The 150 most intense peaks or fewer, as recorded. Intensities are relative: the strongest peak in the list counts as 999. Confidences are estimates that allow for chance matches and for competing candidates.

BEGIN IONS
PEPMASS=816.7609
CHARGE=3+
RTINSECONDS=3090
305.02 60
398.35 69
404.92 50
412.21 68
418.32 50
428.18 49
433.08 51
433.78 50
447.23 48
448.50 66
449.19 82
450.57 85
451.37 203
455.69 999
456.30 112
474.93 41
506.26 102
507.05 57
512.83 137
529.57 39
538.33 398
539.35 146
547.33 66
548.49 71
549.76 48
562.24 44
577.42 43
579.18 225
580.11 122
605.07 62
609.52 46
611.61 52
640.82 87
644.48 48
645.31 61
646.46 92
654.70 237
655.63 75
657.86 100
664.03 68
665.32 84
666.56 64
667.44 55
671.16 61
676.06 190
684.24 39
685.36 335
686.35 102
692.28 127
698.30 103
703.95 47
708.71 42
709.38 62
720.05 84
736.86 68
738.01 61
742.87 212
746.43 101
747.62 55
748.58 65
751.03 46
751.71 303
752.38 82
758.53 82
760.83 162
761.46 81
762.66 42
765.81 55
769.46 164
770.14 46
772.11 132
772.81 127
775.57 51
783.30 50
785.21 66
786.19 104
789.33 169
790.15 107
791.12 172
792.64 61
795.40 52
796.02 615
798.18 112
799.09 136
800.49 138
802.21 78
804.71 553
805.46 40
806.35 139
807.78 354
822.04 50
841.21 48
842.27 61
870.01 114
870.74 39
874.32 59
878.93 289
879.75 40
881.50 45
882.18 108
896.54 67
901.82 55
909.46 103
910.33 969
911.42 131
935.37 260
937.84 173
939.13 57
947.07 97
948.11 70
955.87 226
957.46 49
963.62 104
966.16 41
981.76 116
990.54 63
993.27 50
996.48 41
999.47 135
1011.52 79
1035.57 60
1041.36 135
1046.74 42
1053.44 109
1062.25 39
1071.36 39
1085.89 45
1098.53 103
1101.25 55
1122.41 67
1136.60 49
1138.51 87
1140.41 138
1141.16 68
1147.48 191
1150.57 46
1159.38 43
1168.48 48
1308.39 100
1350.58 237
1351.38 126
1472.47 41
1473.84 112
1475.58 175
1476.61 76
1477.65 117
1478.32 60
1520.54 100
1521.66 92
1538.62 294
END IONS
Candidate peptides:
* LTHNQDLGSSSPISTPQFSK[+304.2071] (confidence 99%)
Mods: a TMTpro tag on K20
Chemical formula: C100[13C]7H171N27[15N]2O36
Bond coverage: 9 of 19
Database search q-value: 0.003
Precursor neutral mass: 2447.261 Da
Interpreted peaks: 455.69 = y_5++, 910.33 = y_5, 538.33 = y_2, 685.36 = y_3, 1538.62 = b_15, 1350.58 = b_13, 955.87 = b_18++, 451.37 = y_1, 676.06 = b_13++, 760.83 = b_15-H2O++, 539.35 = y_2 M+1, 1140.41 = b_11, 999.47 = b_19++, 911.42 = y_5 M+1, 692.28 = b_6-NH3, 1053.44 = b_10, 698.30 = y_10++, 1098.53 = y_7, 686.35 = y_3 M+1, 506.26 = y_6++, 947.07 = b_18-H2O++, 449.19 = b_4-NH3, 1011.52 = y_6, 709.38 = b_6, 795.40 = y_4-H2O

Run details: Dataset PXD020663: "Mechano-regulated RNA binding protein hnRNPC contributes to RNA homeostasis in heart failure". This sample is of Homo sapiens origin. The study asks how extracellular matrix remodelling in heart failure changes the RNA-binding protein hnRNPC, its localisation to the sarcomeric Z-disk, and alternative splicing. The proteomics part uses hnRNPC immunoprecipitation and TMT-labelled quantitative proteomics. Digestion of the proteins employed trypsin. Fragment spectra were generated by CID and measured on Orbitrap Fusion Lumos. Low-resolution MS/MS; allow 0.5 m/z on fragment masses.